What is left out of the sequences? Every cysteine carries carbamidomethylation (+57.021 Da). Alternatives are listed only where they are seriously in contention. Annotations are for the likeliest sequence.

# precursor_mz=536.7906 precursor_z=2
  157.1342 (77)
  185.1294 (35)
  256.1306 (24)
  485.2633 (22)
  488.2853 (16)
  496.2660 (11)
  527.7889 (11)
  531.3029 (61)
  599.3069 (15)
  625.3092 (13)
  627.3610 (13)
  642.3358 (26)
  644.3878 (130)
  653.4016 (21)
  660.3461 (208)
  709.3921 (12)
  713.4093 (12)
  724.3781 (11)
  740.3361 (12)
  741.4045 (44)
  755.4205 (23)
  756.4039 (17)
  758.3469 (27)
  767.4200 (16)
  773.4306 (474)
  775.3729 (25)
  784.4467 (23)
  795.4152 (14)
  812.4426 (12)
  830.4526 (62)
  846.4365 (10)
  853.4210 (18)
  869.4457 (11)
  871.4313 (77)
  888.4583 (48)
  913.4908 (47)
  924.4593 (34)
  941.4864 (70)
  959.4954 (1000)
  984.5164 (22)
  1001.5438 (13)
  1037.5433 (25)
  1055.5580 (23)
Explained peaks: {"488.2853": "y4", "644.3878": "y5 +R", "773.4306": "y6 +E", "888.4583": "y7 +D", "1001.5438": "y8 +L", "185.1294": "b2 +AL", "741.4045": "b6", "812.4426": "b7 +A", "941.4864": "b8 +E", "627.3610": "y5-NH3", "755.4205": "y6-H2O", "756.4039": "y6-NH3", "871.4313": "y7-NH3", "984.5164": "y8-NH3", "724.3781": "b6-NH3", "795.4152": "b7-NH3", "924.4593": "b8-NH3", "157.1342": "a2", "713.4093": "a6", "784.4467": "a7", "913.4908": "a8", "527.7889": "prec-H2O²⁺"}
Match: ALDERRAEL
Conf.: 0.99
Modified residues: none
Calculated monoisotopic mass: 1071.5673 Da
Error: -0.6 ppm
Matched intensity: 43%
Cleavages seen: 8 of 8
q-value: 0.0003
Precursor neutral mass: 1071.567 Da
Residues the ladder does not order: none

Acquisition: Species sampled: Caenorhabditis elegans. Meiotic nuclei isolated from young adults; anti-HA immunoprecipitation of SYP-4::HA, SDS-PAGE, in-gel trypsin or chymotrypsin digestion; nanoLC C18 (HSS T3) coupled to Orbitrap Fusion Lumos, positive mode, data-dependent MS/MS; Mascot search with phospho (STY). Recorded for this sample: strain: syp-4::ha(ie29); gfp::cosa-1(meIs8); genotype: HA-tagged SYP-4, GFP-tagged COSA-1; material: meiotic nuclei from germline; time: young adult (48 hours after L1); medium: peptone-enriched nematode growth medium with E. coli OP50; treatment: bait: anti-HA antibody (SYP-4::HA); extract: anti-HA immunoprecipitation, in-gel digestion. Cleavage enzyme: chymotrypsin.